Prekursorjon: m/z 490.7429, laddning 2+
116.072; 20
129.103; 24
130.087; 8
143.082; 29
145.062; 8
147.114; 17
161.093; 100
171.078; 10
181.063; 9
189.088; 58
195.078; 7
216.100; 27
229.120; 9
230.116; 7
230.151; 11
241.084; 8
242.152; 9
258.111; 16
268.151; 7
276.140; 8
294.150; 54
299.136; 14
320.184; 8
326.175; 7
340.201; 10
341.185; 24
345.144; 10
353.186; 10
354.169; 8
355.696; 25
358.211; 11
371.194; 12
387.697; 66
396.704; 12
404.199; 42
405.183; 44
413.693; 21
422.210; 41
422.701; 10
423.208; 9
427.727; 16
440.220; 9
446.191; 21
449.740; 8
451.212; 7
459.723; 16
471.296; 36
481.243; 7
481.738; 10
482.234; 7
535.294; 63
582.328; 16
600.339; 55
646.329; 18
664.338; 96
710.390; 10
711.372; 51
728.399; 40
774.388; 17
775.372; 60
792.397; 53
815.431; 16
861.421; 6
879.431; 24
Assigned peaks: 147.114: y1 +K, 294.150: y2 +M[+15.9949], 422.210: y3 +Q, 535.294: y4 +L, 268.151: y4^2, 664.338: y5 +E, 792.397: y6 +Q, 396.704: y6^2, 879.431: y7 +S, 440.220: y7^2, 189.088: b2 +TS, 446.191: b4 +QE, 129.103: y1-H2O, 130.087: y1-NH3, 230.151: y2-CH4SO, 276.140: y2-H2O, 358.211: y3-CH4SO, 404.199: y3-H2O, 405.183: y3-NH3, 471.296: y4-CH4SO, 600.339: y5-CH4SO, 646.329: y5-H2O, 728.399: y6-CH4SO, 774.388: y6-H2O, 775.372: y6-NH3, 387.697: y6-H2O^2, 815.431: y7-CH4SO, 861.421: y7-H2O, 171.078: b2-H2O, 299.136: b3-H2O, 161.093: a2, 481.738: precursor-H2O^2, 482.234: precursor-NH3^2, 216.100: SQ internal, 230.116: QE-CO internal, 242.152: LQ internal, 258.111: QE internal, 345.144: SQE internal, 353.186: QEL-H2O internal, 371.194: QEL internal
Peptide candidates:
  TSQELQM[+15.9949]K [tentative]
  TSQEIQM[+15.9949]K [tentative]
Leucine and isoleucine cannot be told apart here.
Measured neutral mass: 979.471 Da

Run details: The sample under study is from Homo sapiens. Protease for the digest: trypsin. MS/MS fragmentation: HCD.